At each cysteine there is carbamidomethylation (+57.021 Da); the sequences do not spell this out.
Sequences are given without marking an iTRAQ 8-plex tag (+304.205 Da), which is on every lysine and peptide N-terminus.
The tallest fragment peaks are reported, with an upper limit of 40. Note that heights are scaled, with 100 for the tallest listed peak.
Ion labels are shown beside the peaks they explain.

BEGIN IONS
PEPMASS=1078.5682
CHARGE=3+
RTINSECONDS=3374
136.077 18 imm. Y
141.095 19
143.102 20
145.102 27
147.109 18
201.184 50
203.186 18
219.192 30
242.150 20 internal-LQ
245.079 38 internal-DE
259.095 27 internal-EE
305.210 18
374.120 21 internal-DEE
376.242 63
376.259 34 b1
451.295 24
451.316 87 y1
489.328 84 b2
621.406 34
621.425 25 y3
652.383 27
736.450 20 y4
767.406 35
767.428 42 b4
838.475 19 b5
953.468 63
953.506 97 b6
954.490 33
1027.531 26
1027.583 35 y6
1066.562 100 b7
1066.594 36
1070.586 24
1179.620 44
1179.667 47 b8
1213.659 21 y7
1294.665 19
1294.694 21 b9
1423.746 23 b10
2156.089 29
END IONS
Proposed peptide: ALYDADLLDEENILQWYQDGLK
Certainty: firm
Molecular formula: C133[13C]14H225N33[15N]2O46
Calculated monoisotopic mass: 3232.6753 Da
Error: +2.3 ppm
Bonds covered: 14 of 21
Neutral mass: 3232.683 Da
Order not fixed by the main ion series: Y3-D4, E11-Q15, Y17-Q18, G20-L21

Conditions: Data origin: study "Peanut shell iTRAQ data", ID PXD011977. The sample material stems from Arachis hypogaea. Digestion enzyme: trypsin. Instrument = TripleTOF 5600.